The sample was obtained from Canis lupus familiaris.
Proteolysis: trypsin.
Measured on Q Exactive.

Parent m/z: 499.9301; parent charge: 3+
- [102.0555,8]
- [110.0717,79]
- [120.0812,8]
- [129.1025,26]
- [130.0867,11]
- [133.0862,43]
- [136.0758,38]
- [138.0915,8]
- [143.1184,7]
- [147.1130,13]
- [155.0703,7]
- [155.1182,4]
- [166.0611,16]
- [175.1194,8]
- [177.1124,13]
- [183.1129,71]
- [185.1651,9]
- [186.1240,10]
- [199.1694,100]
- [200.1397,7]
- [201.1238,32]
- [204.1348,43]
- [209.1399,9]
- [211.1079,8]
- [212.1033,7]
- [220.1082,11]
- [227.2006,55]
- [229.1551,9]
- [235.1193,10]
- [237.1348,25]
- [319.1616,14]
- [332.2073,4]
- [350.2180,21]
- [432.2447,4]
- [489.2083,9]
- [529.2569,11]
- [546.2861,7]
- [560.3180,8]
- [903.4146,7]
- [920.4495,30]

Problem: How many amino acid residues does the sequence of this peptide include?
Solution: Its length is 13 residues.

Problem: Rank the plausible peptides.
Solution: EVLVHPNYNIN(+0.98)GK (confidence 0.99)

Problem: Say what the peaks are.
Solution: a1 at 102.0555, immonium H at 110.0717, y1-H2O at 129.1025, y1-NH3 at 130.0867, immonium Y at 136.0758, y1 at 147.1130, y2-H2O at 186.1240, a2 at 201.1238, y2 at 204.1348, b2-H2O at 211.1079, y3 at 319.1616, internal LVH at 350.2180, y4 at 432.2447, internal PNYN at 489.2083, y9++ at 529.2569, y5 at 546.2861, b5-H2O at 560.3180, y8-NH3 at 903.4146, y8 at 920.4495